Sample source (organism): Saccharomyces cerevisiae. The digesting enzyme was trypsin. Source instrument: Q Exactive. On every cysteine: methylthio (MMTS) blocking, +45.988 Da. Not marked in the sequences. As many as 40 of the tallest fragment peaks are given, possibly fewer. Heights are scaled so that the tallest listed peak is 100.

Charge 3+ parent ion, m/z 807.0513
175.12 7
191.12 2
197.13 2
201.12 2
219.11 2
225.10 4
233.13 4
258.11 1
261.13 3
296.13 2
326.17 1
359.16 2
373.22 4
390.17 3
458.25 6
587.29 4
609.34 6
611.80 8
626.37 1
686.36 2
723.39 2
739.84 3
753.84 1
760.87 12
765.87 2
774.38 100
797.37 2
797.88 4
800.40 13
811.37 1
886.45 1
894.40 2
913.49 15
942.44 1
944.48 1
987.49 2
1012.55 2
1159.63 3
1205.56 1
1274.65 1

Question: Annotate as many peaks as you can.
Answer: y7 (913.49); y6 (800.40); y1 (175.12); y3 (458.25); y4 (587.29); y9 (1159.63); y8 (1012.55); y5 (686.36); b3 (359.16); int VEP (326.17); b13^2 (753.84); y10 (1274.65)

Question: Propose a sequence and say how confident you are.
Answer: KDDQGKDQETDFVLNVEPWR
Conf.: 90%